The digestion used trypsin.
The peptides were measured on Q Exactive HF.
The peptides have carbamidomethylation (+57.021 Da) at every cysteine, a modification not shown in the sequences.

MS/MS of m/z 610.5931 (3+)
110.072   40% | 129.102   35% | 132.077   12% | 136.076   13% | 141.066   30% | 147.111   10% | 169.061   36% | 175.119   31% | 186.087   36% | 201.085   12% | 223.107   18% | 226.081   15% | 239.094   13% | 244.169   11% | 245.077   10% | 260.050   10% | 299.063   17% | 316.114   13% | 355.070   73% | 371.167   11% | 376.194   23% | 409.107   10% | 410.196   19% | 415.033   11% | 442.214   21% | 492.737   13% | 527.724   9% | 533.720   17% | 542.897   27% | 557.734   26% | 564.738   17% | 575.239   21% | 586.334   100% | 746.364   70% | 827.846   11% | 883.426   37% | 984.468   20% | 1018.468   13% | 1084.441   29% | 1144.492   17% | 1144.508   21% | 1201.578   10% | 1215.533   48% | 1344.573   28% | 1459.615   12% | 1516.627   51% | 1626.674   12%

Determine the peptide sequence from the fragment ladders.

From precursor m/z 610.5931 and charge 3+, the neutral mass comes to 1828.757 Da.

y ladder (C-terminus first), start = water + proton (19.018):
y1 175.119: +156.101 = R
y3 376.194: +201.075 = maybe N + S; order not shown
y5 586.334: +210.140 = maybe L/I + P; order not shown
y6 746.364: +160.030 = C(+57.02)
y7 883.426: +137.062 = H
y8 984.468: +101.042 = T
y9 1144.492: +160.024 = C(+57.02)
y10 1215.533: +71.041 = A
y11 1344.573: +129.040 = E
y12 1459.615: +115.042 = D
y13 1516.627: +57.012 = G
From the last y ion to the whole peptide (MH+): 313.14 = an unread stretch

b ladder from the N-terminus, baseline proton = 1.007:
b2 186.087: +185.080 = maybe A + N, or G + Q; order not shown
b4 371.167: +185.080 = maybe A + N, or G + Q; order not shown

Given the precursor mass, the b ion at 186.087 and the y ion at 1516.627 break bonds that are 128.06 apart: Q

Together the steps give [185.080 Da]QGDEACTHC[210.140 Da][201.075 Da]R, with each open stretch written as its mass.

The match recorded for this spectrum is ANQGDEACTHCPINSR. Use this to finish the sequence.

AN accounts for the 185.080 gap (calc. 185.080).
PI accounts for the 210.140 gap (calc. 210.137).
NS accounts for the 201.075 gap (calc. 201.075).
Its calculated mass is 1828.758 Da, and the precursor gives 1828.757.

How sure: 99%
Fragment assignments:
* 175.119 = y1
* 376.194 = y3
* 586.334 = y5
* 746.364 = y6
* 883.426 = y7
* 442.214 = y7++
* 984.468 = y8
* 492.737 = y8++
* 1144.492 = y9
* 1215.533 = y10
* 1344.573 = y11
* 1459.615 = y12
* 1516.627 = y13
* 186.087 = b2
* 371.167 = b4
* 1626.674 = y14-H2O
* 169.061 = b2-NH3
* 201.085 = int. EA
* 245.077 = int. DE
* 316.114 = int. DEA
* 110.072 = imm. H